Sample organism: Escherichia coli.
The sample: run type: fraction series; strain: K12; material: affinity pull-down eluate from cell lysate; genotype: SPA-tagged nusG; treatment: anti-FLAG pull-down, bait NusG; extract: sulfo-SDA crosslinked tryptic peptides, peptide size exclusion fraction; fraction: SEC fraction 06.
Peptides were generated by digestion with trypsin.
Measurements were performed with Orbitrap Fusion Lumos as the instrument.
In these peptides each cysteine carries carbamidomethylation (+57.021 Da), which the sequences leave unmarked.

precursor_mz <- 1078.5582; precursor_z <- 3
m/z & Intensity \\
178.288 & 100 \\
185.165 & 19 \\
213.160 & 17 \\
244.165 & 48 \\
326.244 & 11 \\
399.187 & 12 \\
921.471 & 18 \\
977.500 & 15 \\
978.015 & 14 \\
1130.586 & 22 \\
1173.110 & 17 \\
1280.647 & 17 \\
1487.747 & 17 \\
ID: VLLYTDGRPDKPYHGQIGFVSPTAEFTPK, probability 0.60
Precursor neutral mass: 3232.653 Da
Annotation: 244.165 y2 +PK | 977.500 y9 | 1280.647 y12 +GFV | 213.160 b2 +VL | 326.244 b3 +L | 1130.586 b10 | 185.165 a2 | 399.187 int PTAE